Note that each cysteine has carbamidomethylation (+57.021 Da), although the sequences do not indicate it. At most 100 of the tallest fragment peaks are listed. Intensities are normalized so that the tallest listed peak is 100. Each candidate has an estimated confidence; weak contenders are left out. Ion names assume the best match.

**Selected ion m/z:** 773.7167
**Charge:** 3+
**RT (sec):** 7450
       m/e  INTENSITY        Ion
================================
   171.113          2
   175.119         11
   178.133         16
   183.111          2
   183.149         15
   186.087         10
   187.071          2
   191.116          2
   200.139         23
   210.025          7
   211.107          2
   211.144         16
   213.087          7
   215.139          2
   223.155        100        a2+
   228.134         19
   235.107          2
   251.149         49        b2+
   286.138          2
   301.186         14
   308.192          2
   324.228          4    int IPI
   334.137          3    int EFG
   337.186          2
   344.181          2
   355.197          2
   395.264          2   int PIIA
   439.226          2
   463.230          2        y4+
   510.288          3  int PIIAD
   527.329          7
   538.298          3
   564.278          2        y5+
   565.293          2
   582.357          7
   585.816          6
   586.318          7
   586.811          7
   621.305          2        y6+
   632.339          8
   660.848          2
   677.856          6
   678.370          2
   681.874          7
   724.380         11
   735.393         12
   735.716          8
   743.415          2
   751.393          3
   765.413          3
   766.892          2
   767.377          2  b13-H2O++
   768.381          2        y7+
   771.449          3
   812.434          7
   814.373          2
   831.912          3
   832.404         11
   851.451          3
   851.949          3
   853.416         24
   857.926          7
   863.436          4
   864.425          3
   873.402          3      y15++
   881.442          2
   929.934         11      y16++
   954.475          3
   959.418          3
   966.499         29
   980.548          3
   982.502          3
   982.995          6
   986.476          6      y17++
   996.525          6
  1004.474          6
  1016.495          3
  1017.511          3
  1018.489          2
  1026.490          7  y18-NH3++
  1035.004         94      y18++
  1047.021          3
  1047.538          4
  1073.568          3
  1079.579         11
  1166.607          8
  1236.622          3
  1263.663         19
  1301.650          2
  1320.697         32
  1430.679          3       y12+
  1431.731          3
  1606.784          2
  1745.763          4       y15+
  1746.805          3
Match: HIPIIADEYVDREFGTGCVK
ID confidence: 90%
Could also be: none
Modifications: only the fixed ones; Formula: C103H159N27O32S; Mass error: -3.6 ppm; Explained intensity: 37%; Bond coverage: 9 of 19; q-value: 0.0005; Organism: Pseudomonas aeruginosa; Observed mass: 2318.128 Da

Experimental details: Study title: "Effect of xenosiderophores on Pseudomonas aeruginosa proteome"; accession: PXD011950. Species of origin: Pseudomonas aeruginosa PAO1. The study asks how Pseudomonas aeruginosa changes its proteome when it senses siderophores made by other microbes (xenosiderophores). PAO1 was grown under iron starvation with or without different xenosiderophores, and cell lysates were analysed by shotgun proteomics in biological triplicates. Experimental condition: strain: PAO1; material: cell lysate; medium: iron-starvation medium. Proteolysis was carried out with trypsin. Instrument | Q Exactive.